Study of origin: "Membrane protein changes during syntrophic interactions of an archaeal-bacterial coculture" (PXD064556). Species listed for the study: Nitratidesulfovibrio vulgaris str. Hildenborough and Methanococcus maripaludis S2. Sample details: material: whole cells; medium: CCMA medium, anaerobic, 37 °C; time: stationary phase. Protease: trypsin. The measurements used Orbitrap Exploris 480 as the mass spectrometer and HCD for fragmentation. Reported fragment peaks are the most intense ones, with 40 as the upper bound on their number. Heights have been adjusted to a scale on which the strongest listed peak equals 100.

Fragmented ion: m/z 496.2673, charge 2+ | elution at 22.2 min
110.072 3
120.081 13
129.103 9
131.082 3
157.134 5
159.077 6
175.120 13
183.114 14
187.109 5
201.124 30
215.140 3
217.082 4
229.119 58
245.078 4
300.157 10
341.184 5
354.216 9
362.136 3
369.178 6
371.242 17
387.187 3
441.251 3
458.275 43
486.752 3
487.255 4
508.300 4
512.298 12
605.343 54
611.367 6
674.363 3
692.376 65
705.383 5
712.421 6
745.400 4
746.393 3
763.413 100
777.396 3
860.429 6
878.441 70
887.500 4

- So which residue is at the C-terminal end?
  Residue: arginine (R).

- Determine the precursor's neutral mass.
  Computed: 990.520 Da. Method: (m/z − 1.00728) × 2.

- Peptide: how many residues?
  It contains 9 residues.

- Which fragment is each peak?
  175.12 [y(1) +R], 371.24 [y(3) +PV], 458.28 [y(4) +S], 605.34 [y(5) +F], 692.38 [y(6) +S], 763.41 [y(7) +A], 878.44 [y(8) +D], 229.12 [b(2) +LD], 300.16 [b(3) +A], 387.19 [b(4) +S], 354.22 [y(3)-17], 441.25 [y(4)-17], 674.36 [y(6)-18], 745.40 [y(7)-18], 746.39 [y(7)-17], 860.43 [y(8)-18], 369.18 [b(4)-18], 201.12 [a(2)], 131.08 [int AS-28], 159.08 [int AS], 120.08 [imm F]

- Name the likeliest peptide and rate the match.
  LDASFSPVR
Est. probability: 99%

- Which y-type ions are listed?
  y1, y3, y4, y5, y6, y7 and y8.

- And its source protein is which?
  DNA-directed RNA polymerase subunit alpha (rpoA, Q72CF4, Nitratidesulfovibrio vulgaris), residues 181 to 189.